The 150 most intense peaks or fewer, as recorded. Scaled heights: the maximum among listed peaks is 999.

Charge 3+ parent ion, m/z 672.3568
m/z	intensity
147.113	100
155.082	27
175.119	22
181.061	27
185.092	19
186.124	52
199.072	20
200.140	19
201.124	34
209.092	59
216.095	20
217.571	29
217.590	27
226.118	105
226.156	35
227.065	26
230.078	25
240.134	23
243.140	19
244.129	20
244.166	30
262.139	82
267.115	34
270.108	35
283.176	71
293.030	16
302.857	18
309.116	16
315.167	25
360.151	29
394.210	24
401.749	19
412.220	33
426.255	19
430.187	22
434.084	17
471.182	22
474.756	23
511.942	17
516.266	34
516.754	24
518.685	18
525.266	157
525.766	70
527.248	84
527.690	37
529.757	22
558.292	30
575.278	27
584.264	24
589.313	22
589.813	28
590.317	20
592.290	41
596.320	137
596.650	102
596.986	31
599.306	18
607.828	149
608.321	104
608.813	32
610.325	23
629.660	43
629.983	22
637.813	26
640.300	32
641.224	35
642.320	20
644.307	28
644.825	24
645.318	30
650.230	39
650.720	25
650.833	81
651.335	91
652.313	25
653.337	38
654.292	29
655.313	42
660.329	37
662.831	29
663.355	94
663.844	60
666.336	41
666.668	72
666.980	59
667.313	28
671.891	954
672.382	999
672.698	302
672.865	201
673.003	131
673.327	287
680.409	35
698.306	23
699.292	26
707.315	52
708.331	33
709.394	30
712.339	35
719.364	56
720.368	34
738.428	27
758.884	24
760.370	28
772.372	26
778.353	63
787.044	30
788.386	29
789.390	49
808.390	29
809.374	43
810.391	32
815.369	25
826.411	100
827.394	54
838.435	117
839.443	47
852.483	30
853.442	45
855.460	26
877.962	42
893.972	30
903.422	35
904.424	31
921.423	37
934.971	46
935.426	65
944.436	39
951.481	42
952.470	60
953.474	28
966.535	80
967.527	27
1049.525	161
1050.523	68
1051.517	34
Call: IDNRPLEKPYIREEDK
Confidence in the match: high
Also possible: none
Elemental formula: C88H143N25O29 | Theoretical neutral mass: 2014.0484 Da | Precursor mass error: +0.1 ppm | Protein: Protein PRRC2C (Prrc2c, Q3TLH4) | Precursor neutral mass: 2014.049 Da | Residues whose order the peaks leave open: N3-P5, Y10-E14
Matched peaks: 147.113 (y1) | 201.124 (a2) | 244.129 (y2-18) | 262.139 (y2) | 315.167 (a3) | 474.756 (b8-18^2) | 516.266 (y8-18^2) | 516.754 (y8-17^2) | 525.266 (y8^2) | 525.766 (y8^2 iso1) | 589.313 (y9^2) | 589.813 (y9^2 iso1) | 590.317 (y9^2 iso2) | 596.320 (b5) | 644.825 (y10-18^2) | 645.318 (y10-17^2) | 666.668 (p-17^3) | 709.394 (b6) | 772.372 (y6-17) | 788.386 (internal PYIREE) | 838.435 (b7) | 839.443 (b7 iso1) | 893.972 (y14^2) | 934.971 (b15^2) | 935.426 (y7-17) | 951.481 (y15^2) | 952.470 (y7) | 953.474 (y7 iso1) | 966.535 (b8) | 1049.525 (y8) | 1050.523 (y8 iso1)

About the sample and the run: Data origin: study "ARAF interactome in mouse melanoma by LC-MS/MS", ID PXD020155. Sample: Mus musculus. Sample conditions: strain: NRAS-mutated mouse melanoma cells; material: cultured melanoma cells; medium: HAM F-12 with 10% fetal bovine serum; extract: anti-ARAF immunoprecipitation, on-bead tryptic digest. Proteins were cut into peptides with trypsin. Fragmentation: HCD; instrument: Q Exactive HF-X.